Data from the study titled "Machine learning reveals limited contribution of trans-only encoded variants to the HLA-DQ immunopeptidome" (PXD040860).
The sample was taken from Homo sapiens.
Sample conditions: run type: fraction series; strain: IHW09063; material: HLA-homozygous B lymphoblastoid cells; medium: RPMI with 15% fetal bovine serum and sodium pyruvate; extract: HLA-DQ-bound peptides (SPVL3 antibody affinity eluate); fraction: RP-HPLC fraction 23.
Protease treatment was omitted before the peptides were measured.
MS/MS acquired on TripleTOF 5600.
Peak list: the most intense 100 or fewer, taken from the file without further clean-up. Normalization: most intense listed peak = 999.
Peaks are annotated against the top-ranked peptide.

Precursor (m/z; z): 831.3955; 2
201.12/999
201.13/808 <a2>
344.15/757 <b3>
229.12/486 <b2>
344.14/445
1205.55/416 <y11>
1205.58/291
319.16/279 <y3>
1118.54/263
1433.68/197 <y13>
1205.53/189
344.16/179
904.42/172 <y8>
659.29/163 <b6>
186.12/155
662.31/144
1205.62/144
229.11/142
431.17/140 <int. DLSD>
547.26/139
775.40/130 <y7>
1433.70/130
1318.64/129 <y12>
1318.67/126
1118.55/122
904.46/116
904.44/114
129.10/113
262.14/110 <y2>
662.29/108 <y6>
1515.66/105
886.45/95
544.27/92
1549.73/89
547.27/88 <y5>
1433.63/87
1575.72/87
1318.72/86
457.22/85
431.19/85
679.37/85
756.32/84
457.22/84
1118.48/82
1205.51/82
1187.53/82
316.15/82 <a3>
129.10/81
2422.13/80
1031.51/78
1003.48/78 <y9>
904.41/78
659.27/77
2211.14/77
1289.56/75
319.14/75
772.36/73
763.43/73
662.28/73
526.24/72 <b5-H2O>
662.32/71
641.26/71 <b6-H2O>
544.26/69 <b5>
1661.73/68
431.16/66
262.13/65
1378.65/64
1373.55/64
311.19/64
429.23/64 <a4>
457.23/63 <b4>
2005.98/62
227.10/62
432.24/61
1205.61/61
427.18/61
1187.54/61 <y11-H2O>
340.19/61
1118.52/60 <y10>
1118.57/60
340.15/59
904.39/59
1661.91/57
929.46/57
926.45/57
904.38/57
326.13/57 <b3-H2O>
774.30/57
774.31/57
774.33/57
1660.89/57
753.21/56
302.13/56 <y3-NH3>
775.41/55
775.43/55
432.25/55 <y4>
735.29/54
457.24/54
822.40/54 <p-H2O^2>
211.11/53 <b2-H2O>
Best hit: DIDLSDVELDDLGKD
How sure: 99%
PTMs: none
Formula: C69H112N16O31
Calculated mass: 1660.7679 Da
Bond coverage: 12 of 14
Protein: Protein disulfide-isomerase A6 (PDIA6, Q15084)
Position in protein: 424-438
Observed mass: 1660.776 Da
Order not fixed by the main ion series: D1-I2, K14-D15